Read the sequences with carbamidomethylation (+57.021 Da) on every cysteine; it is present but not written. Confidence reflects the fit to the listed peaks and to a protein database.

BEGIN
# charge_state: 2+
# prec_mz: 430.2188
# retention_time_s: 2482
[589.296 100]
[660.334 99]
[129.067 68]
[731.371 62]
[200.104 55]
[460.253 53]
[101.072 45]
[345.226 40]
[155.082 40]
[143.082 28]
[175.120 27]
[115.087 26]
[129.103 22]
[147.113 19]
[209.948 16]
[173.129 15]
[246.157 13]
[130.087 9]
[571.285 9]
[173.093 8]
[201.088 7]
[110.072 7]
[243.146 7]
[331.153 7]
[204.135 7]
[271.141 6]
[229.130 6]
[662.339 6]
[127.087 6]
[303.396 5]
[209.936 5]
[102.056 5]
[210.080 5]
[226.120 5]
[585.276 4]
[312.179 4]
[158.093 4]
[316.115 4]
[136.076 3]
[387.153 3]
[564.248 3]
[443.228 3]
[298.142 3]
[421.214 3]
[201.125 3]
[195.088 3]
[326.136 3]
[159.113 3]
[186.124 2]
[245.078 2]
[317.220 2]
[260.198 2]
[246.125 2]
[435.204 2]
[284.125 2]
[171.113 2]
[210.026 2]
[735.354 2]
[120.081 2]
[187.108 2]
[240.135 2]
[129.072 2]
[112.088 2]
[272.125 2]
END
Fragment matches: 175.120 is y1, 246.157 is y2, 345.226 is y3, 460.253 is y4, 589.296 is y5, 660.334 is y6, 731.371 is y7, 129.067 is b2, 200.104 is b3, 271.141 is b4, 158.093 is y1-NH3, 229.130 is y2-NH3, 443.228 is y4-NH3, 571.285 is y5-H2O, 101.072 is a2, 243.146 is a4, 421.214 is parent-H2O²⁺, 115.087 is internal AA-CO, 143.082 is internal AA, 171.113 is internal VA, 173.093 is internal AE-CO, 201.088 is internal AE, 245.078 is internal ED, 272.125 is internal AAE, 316.115 is internal AED, 387.153 is internal AAED, 102.056 is imm E, 112.088 is imm R-NH3
Proposed sequence: GAAAEDVAR (prob. 0.99)
Mods: none
Error: +4.1 ppm
Matched intensity: 75%
Cleavages seen: 7 of 8
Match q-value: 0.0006
Protein's organism: Drosophila melanogaster
Peptide ends: one end was not made by the enzyme

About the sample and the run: Sampled organism(s): Drosophila melanogaster. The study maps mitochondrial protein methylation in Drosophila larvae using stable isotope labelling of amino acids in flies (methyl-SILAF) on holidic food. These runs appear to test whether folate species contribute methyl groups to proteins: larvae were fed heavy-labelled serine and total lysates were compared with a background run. The protease here was trypsin. The experiment used HCD for fragmentation.